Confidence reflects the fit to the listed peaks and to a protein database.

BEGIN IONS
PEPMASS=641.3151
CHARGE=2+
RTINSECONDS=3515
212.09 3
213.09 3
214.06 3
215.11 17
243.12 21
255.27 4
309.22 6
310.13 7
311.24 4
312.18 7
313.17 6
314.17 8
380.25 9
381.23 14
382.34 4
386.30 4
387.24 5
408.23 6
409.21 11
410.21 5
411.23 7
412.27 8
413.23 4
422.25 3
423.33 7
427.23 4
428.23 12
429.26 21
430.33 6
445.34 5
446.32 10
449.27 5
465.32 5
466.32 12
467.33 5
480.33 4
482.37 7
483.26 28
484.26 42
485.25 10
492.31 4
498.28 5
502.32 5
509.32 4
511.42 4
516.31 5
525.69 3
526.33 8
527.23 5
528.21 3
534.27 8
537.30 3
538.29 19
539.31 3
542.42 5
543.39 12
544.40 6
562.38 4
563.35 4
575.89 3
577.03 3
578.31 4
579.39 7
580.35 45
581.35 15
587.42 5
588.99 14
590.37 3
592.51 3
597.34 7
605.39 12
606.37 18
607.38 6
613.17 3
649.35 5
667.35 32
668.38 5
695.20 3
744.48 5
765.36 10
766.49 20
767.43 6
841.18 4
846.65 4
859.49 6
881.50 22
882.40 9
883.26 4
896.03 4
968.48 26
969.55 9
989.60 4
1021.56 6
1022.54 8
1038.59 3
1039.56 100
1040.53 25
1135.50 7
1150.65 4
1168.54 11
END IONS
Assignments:
1039.56 y(9)
667.35 y(5)
968.48 y(8)
1040.53 y(9) 13C
881.50 y(7)
243.12 b(2)
766.49 y(6)
538.29 y(4)
215.11 a(2)
1168.54 y(10)
969.55 y(8) 13C
882.40 y(7) 13C
314.17 b(3)
1135.50 b(10)
423.33 y(3)
597.34 b(6)-H2O
1021.56 y(9)-H2O
859.49 b(8)
767.43 y(6) 13C
498.28 b(5)-H2O
744.48 b(7)
649.35 y(5)-H2O
516.31 b(5)
668.38 y(5) 13C
539.31 y(4) 13C
Possible identities:
- IEASDVEN[+0.9840]YIK	0.99
Elemental formula: C56H88N12O22
Precursor error: +1.6 ppm
Explained intensity: 41%
Backbone bonds with an ion: 9 of 10
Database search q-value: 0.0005
Observed mass: 1280.616 Da
Residues whose order the peaks leave open: Y9-I10

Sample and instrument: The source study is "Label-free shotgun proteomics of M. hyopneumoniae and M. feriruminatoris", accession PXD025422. Species listed for the study: Mesomycoplasma hyopneumoniae 232 and Mycoplasma feriruminatoris. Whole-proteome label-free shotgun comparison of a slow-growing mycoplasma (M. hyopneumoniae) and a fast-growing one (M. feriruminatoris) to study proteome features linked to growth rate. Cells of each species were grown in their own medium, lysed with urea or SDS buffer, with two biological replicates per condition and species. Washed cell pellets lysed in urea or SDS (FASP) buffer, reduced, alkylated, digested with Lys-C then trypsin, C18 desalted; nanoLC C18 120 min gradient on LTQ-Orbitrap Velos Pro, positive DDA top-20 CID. Sample conditions: strain: 232; material: cells; medium: Hayflick medium without glucose with 0.5% sodium pyruvate; time: 48 h growth. The proteins were cleaved with trypsin. Instrument: LTQ Orbitrap Velos (fragmentation by CID). Fragment tolerance: 0.5 m/z.